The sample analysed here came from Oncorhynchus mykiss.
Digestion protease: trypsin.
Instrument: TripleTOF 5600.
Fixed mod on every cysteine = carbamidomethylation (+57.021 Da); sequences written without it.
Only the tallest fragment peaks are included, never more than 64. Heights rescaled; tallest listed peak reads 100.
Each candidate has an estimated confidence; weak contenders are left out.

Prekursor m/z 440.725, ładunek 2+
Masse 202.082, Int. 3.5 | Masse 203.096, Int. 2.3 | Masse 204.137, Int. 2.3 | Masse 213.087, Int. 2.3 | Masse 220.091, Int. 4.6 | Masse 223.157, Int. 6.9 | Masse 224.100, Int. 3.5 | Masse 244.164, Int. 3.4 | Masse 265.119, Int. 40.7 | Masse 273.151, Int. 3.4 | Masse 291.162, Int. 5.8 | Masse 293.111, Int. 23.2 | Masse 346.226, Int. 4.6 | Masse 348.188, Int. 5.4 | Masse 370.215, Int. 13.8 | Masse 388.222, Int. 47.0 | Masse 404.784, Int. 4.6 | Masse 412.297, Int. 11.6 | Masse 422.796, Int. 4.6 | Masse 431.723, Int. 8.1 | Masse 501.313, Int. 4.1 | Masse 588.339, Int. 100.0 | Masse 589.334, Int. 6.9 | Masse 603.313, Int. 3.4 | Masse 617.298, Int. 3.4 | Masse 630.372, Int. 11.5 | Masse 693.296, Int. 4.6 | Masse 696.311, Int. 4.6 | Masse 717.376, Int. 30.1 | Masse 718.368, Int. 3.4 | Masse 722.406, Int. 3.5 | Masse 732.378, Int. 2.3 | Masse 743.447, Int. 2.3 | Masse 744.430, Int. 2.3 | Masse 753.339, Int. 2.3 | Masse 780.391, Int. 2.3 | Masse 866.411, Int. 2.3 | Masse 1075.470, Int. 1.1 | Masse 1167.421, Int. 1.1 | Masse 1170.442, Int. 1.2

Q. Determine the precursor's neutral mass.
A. From (m/z − 1.00728) × 2 we get 879.435 Da.

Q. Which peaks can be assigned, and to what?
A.
y2	204.137
a2	265.119
y3-18	273.151
y3	291.162
b2	293.111
y4-18	370.215
y4	388.222
prec-18^2	431.723
y5	501.313
y6	588.339
y7	717.376

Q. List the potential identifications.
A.
1. YESLPSGK (confident, 99%)